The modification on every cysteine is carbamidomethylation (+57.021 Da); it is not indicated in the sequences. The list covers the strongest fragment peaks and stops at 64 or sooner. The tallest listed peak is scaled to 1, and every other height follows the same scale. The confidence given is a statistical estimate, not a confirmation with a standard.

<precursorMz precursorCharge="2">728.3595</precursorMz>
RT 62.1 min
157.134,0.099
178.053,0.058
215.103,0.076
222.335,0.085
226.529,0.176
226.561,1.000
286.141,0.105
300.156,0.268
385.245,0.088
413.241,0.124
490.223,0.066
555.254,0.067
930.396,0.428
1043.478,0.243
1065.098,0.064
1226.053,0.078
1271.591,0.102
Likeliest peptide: LADIIYNYGEER, probability 90%
Formula: C65H98N16O22
Share of listed intensity explained: 45%
Backbone bonds with an ion: 5 of 11
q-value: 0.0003
Measured neutral mass: 1454.704 Da
Labelled peaks: 930.396 [y7], 300.156 [b3], 1043.478 [y8], 413.241 [b4], 1271.591 [y10], 157.134 [a2], 385.245 [a4], 490.223 [y4]

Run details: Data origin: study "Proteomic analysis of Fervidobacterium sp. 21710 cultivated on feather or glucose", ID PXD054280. enzyme=trypsin. Instrument: Orbitrap Exploris 480.